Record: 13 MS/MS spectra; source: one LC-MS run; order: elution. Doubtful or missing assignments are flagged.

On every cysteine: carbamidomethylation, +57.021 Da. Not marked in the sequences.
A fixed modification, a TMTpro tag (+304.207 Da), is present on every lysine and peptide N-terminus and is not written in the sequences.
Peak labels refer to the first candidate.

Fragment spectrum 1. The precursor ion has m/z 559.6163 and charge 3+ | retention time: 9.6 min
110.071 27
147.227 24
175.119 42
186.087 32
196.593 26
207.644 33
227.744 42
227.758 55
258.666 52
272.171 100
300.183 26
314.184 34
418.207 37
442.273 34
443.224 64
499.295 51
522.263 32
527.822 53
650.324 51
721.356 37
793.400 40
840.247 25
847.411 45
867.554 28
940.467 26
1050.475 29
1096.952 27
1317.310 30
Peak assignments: 175.12 = y1 | 522.26 = y4 | 650.32 = y5 | 721.36 = y6 | 1050.48 = y9 | 442.27 = b1 | 499.30 = b2 | 314.18 = b3++ | 443.22 = b5++ | 418.21 = y3-NH3 | 110.07 = imm(H)
Possible peptides:
  HGQEEAAQSPYR (98%)
Modifications: only the fixed ones
Formula: C65[13C]7H110N20[15N]2O24
Bond coverage: 8 of 11
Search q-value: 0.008
Stretches of unproven order: S9-Y11

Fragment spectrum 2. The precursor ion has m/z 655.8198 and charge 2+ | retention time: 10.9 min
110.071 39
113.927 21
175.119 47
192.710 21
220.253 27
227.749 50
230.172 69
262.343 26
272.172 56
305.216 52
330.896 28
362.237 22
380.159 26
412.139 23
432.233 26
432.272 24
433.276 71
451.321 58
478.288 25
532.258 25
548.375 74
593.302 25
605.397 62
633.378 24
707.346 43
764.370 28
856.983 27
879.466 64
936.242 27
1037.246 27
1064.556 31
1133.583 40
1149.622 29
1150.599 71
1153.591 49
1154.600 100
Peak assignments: -
Possible peptides: unknown

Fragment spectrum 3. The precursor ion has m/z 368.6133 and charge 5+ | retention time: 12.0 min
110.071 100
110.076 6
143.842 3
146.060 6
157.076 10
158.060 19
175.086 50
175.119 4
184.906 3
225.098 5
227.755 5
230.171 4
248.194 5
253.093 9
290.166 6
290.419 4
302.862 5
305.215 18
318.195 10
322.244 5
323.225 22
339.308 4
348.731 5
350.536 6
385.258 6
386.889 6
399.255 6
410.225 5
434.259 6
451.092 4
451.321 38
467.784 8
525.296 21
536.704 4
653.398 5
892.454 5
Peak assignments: -
Possible peptides: none found

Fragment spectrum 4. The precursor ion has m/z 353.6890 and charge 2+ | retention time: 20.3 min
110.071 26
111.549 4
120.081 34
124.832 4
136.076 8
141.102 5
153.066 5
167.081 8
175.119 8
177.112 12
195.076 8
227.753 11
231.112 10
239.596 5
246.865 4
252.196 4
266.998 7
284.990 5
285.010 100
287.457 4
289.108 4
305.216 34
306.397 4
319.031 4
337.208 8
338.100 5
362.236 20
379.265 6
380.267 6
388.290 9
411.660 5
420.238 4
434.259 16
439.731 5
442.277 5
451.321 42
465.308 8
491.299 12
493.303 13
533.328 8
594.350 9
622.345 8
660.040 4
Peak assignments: -
Possible peptides: unidentified

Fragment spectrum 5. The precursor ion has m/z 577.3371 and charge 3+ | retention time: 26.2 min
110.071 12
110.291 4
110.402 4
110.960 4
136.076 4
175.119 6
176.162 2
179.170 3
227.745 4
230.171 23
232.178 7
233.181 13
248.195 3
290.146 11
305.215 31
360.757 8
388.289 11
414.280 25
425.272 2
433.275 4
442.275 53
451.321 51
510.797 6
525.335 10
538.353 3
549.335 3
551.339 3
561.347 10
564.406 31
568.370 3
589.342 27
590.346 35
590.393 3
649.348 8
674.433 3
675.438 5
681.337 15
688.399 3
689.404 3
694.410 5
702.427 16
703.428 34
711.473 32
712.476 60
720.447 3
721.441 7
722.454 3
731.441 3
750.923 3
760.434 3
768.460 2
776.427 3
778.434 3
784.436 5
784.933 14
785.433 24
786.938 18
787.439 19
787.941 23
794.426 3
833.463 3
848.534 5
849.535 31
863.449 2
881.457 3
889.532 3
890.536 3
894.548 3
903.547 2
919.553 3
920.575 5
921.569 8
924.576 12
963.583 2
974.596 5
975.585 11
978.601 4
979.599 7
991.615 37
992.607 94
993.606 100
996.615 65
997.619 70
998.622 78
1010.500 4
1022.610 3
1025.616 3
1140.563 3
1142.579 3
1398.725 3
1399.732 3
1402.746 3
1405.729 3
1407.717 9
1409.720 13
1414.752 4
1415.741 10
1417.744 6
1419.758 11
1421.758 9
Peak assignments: 451.32 = y1 | 360.76 = y3++ | 425.27 = y4++ | 525.34 = y6++ | 681.34 = b4 | 794.43 = b5 | 881.46 = b6 | 1010.50 = b7 | 590.39 = y2-NH3 | 919.55 = y5-NH3 | 863.45 = b6-H2O | 305.22 = intact tag
Possible peptides:
  SSSDLSEIRK (65%)

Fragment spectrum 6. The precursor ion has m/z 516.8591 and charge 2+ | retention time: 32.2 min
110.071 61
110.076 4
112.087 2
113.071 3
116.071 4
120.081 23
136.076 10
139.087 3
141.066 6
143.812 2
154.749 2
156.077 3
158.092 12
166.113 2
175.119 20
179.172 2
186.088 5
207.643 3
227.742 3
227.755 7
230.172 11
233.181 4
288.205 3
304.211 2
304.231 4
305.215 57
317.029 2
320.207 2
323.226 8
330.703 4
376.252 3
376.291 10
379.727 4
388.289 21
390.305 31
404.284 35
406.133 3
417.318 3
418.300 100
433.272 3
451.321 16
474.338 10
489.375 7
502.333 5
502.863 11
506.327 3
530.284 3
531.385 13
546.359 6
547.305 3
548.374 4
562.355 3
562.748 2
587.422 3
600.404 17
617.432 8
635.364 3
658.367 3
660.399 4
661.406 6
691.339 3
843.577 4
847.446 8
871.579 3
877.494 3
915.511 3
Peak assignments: -
Possible peptides: no peptide assigned

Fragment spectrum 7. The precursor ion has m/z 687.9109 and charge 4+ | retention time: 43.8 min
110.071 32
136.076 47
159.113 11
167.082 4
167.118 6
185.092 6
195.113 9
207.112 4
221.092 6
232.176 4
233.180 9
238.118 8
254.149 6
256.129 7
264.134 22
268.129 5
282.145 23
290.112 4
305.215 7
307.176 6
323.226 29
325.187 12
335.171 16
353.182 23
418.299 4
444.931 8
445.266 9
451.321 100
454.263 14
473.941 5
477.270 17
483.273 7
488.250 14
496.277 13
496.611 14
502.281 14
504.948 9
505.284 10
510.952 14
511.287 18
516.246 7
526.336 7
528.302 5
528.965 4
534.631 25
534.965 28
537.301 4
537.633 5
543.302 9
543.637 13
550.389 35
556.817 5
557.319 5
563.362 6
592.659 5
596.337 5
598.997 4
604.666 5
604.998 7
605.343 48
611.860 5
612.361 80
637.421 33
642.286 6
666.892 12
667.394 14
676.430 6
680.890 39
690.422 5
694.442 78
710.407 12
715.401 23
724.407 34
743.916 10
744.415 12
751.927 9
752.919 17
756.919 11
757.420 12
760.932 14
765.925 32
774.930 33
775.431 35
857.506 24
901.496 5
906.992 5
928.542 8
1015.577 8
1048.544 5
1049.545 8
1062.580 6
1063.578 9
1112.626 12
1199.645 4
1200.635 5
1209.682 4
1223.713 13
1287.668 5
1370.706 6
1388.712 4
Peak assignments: -
Possible peptides: not identified

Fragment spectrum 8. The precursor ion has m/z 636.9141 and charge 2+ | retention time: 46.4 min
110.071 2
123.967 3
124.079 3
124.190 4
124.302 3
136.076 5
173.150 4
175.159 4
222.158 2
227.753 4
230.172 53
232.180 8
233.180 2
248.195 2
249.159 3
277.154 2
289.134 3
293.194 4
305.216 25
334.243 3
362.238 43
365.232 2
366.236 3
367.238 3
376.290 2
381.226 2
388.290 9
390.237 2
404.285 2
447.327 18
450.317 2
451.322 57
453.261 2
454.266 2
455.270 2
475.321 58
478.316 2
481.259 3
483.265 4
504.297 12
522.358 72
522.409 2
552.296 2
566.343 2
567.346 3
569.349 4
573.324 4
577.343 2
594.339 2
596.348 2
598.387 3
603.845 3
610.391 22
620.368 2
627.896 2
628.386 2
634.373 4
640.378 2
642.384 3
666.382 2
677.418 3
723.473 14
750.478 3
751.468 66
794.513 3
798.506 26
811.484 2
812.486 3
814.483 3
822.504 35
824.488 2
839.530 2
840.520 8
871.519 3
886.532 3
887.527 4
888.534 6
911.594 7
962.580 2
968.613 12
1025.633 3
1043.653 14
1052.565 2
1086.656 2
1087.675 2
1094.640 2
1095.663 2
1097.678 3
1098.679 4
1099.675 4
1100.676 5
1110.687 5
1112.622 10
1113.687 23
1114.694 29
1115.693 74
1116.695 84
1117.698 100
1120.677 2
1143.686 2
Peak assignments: -
Possible peptides: no reliable match

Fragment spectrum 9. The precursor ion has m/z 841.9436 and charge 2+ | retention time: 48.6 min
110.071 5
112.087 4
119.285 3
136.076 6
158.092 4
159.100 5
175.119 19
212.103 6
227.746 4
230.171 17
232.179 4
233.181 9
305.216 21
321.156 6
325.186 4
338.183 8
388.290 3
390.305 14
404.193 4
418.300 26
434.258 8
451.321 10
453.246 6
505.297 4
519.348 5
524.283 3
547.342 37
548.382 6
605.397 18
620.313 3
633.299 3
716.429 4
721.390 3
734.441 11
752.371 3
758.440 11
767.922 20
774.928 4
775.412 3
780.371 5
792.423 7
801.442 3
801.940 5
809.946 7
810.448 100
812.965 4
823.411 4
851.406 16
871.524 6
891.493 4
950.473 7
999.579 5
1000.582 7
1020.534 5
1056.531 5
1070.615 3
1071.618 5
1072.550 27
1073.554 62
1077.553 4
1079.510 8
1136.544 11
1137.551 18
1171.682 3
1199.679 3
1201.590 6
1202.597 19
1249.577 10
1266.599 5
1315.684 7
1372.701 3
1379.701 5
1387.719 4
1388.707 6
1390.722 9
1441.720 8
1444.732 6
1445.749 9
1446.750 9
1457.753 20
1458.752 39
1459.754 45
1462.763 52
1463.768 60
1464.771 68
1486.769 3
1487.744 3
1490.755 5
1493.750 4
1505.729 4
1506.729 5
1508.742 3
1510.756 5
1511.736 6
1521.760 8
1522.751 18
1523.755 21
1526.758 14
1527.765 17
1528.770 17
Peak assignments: 175.12 = y1 | 338.18 = y2 | 1136.54 = y9 | 633.30 = y10++ | 418.30 = b1 | 547.34 = b2 | 758.44 = b4 | 871.52 = b5 | 999.58 = b6 | 1070.62 = b7 | 158.09 = y1-NH3 | 321.16 = y2-NH3 | 620.31 = y5-CH4SO | 1072.55 = y9-CH4SO | 1201.59 = y10-CH4SO | 1490.76 = b10-H2O | 390.31 = a1 | 519.35 = a2 | 809.95 = p-CH4SO++ | 112.09 = imm(R-NH3) | 136.08 = imm(Y) | 305.22 = intact tag
Possible peptides:
  LEPNLQAQM(ox)YR (75%)

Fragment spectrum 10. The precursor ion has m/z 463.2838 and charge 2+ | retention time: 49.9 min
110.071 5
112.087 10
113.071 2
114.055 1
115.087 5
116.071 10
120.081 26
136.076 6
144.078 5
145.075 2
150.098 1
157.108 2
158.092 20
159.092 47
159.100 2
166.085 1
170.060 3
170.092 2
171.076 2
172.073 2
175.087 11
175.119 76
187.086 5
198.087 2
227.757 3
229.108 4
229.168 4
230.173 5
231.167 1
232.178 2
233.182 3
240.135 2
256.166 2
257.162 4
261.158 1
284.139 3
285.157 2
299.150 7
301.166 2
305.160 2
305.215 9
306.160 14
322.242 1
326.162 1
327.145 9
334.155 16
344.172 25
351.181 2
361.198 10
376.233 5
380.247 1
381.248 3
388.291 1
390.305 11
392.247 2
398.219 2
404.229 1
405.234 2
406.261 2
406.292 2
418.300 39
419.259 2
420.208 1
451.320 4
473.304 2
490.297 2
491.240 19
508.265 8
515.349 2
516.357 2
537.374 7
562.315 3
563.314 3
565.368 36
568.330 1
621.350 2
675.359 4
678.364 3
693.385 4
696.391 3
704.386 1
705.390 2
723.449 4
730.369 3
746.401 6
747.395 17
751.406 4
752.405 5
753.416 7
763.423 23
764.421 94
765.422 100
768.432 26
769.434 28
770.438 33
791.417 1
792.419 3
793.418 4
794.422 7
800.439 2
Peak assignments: -
Possible peptides: unidentified

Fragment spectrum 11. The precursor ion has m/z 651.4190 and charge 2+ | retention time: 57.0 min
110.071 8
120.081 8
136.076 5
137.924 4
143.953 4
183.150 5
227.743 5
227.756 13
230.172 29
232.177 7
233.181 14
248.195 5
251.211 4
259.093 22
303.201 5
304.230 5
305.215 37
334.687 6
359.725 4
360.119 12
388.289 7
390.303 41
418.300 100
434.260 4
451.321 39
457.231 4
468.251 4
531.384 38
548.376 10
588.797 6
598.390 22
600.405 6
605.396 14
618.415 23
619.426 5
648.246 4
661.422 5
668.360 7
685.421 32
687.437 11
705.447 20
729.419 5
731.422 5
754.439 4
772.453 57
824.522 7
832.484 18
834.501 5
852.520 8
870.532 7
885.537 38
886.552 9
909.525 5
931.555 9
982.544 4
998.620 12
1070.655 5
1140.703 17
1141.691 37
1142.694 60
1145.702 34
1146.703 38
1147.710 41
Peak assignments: -
Possible peptides: unidentified

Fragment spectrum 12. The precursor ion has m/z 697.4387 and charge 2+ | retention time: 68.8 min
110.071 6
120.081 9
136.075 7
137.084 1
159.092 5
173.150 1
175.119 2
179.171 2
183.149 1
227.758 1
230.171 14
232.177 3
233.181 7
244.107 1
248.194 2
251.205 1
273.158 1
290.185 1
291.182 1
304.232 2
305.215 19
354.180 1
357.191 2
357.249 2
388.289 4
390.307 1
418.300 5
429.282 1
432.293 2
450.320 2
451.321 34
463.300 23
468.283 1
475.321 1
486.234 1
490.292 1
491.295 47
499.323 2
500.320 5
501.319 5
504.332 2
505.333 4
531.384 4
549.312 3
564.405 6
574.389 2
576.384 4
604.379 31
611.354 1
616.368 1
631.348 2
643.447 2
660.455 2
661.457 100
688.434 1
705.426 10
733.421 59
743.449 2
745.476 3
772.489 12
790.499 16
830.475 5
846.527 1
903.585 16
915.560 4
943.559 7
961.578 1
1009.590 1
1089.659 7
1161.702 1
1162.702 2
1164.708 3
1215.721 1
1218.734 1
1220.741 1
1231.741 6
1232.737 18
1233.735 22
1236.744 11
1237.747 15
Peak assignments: -
Possible peptides: unknown

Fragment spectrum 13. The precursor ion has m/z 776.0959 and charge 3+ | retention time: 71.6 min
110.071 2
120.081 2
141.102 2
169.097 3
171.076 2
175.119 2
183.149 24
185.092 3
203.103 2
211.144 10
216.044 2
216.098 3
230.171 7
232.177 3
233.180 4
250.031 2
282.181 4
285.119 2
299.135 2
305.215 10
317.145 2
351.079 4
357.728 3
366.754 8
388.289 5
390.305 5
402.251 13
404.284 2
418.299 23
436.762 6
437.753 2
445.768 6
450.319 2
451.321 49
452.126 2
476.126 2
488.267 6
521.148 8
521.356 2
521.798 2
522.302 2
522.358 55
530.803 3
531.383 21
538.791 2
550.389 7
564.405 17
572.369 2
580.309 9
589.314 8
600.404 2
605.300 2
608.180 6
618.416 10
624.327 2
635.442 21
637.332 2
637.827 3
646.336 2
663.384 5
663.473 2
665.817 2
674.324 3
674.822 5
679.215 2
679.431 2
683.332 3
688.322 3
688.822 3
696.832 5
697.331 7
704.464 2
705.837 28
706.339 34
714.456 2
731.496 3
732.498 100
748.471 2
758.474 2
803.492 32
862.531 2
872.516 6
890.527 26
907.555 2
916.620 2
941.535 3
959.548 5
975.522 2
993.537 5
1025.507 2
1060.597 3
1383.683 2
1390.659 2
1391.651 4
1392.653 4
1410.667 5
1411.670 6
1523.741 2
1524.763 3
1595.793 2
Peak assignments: -
Possible peptides: unassigned

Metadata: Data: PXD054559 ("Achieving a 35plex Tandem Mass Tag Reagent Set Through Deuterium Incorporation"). Species sampled: Homo sapiens. Conditions of this sample: material: cells. Digest: trypsin. The fragments were produced by HCD.